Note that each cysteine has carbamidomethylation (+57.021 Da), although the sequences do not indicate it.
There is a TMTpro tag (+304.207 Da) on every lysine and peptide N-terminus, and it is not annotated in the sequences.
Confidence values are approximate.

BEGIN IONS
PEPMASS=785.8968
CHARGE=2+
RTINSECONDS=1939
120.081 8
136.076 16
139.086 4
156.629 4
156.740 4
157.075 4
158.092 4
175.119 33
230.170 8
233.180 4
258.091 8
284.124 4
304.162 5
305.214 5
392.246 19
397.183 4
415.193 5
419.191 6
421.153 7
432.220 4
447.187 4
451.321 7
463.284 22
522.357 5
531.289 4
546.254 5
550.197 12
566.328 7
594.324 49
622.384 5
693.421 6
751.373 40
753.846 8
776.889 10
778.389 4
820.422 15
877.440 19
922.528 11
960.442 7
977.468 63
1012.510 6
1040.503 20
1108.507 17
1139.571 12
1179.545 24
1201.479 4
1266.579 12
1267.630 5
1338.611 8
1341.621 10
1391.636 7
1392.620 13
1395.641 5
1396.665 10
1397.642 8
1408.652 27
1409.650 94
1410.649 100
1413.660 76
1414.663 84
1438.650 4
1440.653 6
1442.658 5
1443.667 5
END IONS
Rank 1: SAMPEGYVQER
Estimated probability: 99%
Next best: none
Modifications: only the fixed ones
Molecular formula: C61[13C]7H108N16[15N]2O22S
Theoretical neutral mass: 1569.7782 Da
Precursor error: +0.6 ppm
Explained intensity: 43%
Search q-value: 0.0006
Precursor neutral mass: 1569.779 Da
Residues the ladder does not order: P4-E5
Fragment annotation: 136.076 [imm(Y)] | 158.092 [y1-NH3] | 175.119 [y1] | 284.124 [internal PEG] | 304.162 [y2] | 305.214 [tag ion] | 392.246 [b1] | 415.193 [y3-NH3] | 432.220 [y3] | 447.187 [internal PEGY] | 463.284 [b2] | 531.289 [y4] | 546.254 [internal PEGYV] | 566.328 [a3] | 594.324 [b3] | 751.373 [y6] | 776.889 [parent-H2O++] | 820.422 [b5] | 877.440 [b6] | 960.442 [y8-NH3] | 977.468 [y8] | 1012.510 [a7] | 1040.503 [b7] | 1108.507 [y9] | 1139.571 [b8] | 1179.545 [y10] | 1267.630 [b9] | 1396.665 [b10]

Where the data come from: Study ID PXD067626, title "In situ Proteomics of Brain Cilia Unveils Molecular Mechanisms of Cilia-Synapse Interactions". The biological source of the sample is Mus musculus. Sample details: extract: streptavidin-enriched biotinylated proteins; fraction: fraction 3. Protease: trypsin. The peptide ions were fragmented by HCD.